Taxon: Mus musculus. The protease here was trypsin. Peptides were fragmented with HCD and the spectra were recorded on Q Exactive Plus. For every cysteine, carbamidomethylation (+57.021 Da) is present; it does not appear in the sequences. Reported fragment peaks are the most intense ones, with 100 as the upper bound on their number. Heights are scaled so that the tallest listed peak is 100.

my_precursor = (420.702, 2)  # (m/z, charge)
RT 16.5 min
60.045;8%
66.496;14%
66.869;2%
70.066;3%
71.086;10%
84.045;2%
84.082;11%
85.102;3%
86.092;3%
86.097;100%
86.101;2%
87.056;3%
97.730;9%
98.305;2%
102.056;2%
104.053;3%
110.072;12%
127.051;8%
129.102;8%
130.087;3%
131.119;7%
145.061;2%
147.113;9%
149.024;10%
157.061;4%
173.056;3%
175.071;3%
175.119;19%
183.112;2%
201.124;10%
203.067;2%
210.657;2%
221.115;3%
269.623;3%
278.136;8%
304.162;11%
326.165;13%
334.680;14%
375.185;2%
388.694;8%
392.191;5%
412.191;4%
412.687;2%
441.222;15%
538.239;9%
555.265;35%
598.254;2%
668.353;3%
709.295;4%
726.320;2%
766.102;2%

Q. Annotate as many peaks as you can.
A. [(84.045, "Imm-E-H2O"), (86.097, "Imm-L/I"), (87.056, "Imm-N"), (102.056, "Imm-E"), (110.072, "Imm-H"), (145.061, "a2"), (173.056, "b2"), (175.119, "y1"), (269.623, "y4-NH3 2+"), (278.136, "y4 2+"), (304.162, "y2"), (326.165, "y5-NH3 2+"), (334.680, "y5 2+"), (392.191, "y6 2+"), (412.191, "precursor-NH3 2+"), (441.222, "y3"), (538.239, "y4-NH3"), (555.265, "y4"), (668.353, "y5")]

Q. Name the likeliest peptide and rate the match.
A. GDINHER
Confidence: confident, 99%

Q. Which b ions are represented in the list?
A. b2.

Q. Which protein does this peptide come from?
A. Sodium/potassium-transporting ATPase subunit beta-1 (Atp1b1, P14094), residues 137 to 143.